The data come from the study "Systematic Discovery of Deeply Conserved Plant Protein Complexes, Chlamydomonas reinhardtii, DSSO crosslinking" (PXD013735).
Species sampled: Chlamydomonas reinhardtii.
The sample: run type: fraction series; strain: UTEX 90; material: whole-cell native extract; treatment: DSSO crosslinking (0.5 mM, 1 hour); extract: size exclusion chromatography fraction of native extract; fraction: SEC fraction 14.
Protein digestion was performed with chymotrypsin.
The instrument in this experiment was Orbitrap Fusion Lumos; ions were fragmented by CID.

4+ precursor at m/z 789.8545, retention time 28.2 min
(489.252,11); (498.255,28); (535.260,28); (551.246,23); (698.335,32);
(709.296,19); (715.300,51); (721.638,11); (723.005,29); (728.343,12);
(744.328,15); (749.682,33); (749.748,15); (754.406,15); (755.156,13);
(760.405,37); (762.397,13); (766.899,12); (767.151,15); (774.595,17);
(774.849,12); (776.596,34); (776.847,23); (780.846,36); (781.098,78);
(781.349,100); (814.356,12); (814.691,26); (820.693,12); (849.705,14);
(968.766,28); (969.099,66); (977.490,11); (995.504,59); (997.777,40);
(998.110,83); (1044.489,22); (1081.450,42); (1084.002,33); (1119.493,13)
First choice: ARDSSSSSTC(+57.02)NM(+15.99)DTEKVSTTPTVSTKESF
ID confidence: toss-up
Lower-ranked matches: n/a
Interpreted peaks: 698.34 is y6, 995.50 is y9, 498.26 is y9^2, 1081.45 is b20^2, 968.77 is b27^3, 997.78 is b28^3, 977.49 is y9-H2O, 489.25 is y9-H2O^2, 969.10 is b27^3 M+1, 998.11 is b28^3 M+1